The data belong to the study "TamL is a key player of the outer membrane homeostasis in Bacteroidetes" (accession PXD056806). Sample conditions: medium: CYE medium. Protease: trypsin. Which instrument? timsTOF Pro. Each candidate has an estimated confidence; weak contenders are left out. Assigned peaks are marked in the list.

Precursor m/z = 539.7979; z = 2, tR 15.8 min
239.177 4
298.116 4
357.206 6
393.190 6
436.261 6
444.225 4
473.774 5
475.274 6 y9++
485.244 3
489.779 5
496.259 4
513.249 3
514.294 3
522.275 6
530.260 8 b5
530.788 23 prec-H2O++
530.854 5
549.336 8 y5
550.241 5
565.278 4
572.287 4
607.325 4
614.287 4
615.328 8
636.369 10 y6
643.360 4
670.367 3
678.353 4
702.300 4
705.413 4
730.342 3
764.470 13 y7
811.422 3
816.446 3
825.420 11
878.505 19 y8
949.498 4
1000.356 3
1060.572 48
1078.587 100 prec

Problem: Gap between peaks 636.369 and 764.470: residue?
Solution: The spacing comes out at 128.101. That corresponds to lysine (K), residue mass 128.095.

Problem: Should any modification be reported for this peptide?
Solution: The answer is no.

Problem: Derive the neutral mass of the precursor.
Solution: First m/z − 1.00728, then × 2: 1077.581 Da.

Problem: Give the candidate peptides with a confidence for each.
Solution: EANKSIAFAK (99%)

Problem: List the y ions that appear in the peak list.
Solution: y5, y6, y7, y8 and y9.

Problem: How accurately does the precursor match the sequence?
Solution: Theoretical m/z 539.7982; mass error -0.6 ppm.